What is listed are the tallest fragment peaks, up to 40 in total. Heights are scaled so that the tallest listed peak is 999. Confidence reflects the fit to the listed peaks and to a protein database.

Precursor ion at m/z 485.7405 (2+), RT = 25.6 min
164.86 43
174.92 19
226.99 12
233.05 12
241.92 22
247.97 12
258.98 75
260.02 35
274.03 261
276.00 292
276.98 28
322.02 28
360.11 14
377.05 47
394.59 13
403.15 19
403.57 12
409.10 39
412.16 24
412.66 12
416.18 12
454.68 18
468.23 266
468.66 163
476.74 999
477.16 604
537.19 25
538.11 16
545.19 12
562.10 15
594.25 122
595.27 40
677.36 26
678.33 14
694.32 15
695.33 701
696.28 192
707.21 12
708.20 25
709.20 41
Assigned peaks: 258.98 (b(2)-NH3); 276.00 (b(2)); 322.02 (y(2)); 377.05 (b(3)); 409.10 (y(3)); 412.16 (y(7)(2+)); 476.74 (prec-H2O(2+)); 537.19 (y(4)); 594.25 (y(5)); 595.27 (y(5) iso1); 677.36 (y(6)-H2O); 678.33 (y(6)-H2O iso1); 695.33 (y(6)); 696.28 (y(6) iso1)
Interpretation: FQTGQSFR (confidence 99%)
Elemental formula: C43H63N13O13; Calculated monoisotopic mass: 969.4668 Da; Bond coverage: 6 of 7; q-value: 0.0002; Observed mass: 969.466 Da; Order taken from the database: F7-R8

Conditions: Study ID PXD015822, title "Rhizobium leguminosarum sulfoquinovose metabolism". The sample was obtained from Rhizobium cf. leguminosarum. The study examines how Rhizobium leguminosarum metabolises sulfoquinovose by comparing whole-cell proteomes of cultures grown with and without sulfoquinovose. Five biological replicates per growth condition were analysed by label-free quantification. Experimental condition: material: whole cell lysate; treatment: sulfoquinovose. Peptides were generated by digestion with trypsin. Peptides were fragmented with CID and the spectra were recorded on LTQ Orbitrap Elite. The fragment scans are low resolution (about ±0.5 m/z).